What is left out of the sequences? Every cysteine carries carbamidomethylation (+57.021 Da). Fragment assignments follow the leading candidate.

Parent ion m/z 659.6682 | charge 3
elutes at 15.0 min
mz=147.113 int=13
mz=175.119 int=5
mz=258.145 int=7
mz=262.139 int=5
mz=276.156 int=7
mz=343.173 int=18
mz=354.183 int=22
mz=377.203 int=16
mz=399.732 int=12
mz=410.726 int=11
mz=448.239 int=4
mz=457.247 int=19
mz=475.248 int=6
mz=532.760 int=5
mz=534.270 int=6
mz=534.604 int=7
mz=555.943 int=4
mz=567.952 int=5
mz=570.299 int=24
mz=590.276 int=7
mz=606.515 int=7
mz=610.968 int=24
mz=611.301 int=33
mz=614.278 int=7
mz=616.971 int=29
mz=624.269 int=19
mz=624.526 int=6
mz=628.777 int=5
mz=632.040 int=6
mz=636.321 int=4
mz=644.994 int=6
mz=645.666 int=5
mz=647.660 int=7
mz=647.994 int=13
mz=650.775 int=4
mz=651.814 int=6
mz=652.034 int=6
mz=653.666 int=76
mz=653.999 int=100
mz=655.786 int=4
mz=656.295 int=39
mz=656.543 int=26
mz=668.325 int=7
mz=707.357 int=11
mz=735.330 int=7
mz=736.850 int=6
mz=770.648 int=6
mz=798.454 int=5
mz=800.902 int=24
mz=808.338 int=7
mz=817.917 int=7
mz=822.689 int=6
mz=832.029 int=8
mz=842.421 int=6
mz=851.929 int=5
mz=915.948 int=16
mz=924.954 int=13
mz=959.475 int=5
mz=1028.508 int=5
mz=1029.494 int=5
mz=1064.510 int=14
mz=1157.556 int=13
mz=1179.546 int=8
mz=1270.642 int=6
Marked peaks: {"y1": 147.11, "y2-18": 258.15, "y2": 276.16, "b3": 343.17, "b6^2": 354.18, "y3": 377.20, "y6^2": 399.73, "b7^2": 410.73, "y7-18^2": 448.24, "y7^2": 457.25, "b8^2": 475.25, "b9^2": 532.76, "b5": 570.30, "b10^2": 590.28, "precursor-18^3": 653.67, "precursor-17^3": 654.00, "b11^2": 668.33, "b6": 707.36, "b12^2": 736.85, "y6": 798.45, "b13^2": 800.90, "y13^2": 817.92, "b14-18^2": 842.42, "b15^2": 915.95, "y8": 1028.51, "b9": 1064.51, "y9": 1157.56, "b10": 1179.55, "y10": 1270.64}
Suggested sequence: RADVQHLEDDRHKTEK
Conf.: almost certain, 99%
Next best: none
Molecular formula: C81H133N29O29
Intensity explained: 57%
Protein match: Centrosomal protein of 55 kDa (CEP55, Q53EZ4)
Position in protein: 288-303
Measured neutral mass: 1975.983 Da
Order not fixed by the main ion series: R1-D3, V4-Q5

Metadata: organism=Homo sapiens. Recorded for this sample: strain: HEK293T; material: virus-like particles; genotype: GAG-unrelated bait (control). Proteins were proteolysed with trypsin. Peptide fragmentation: HCD.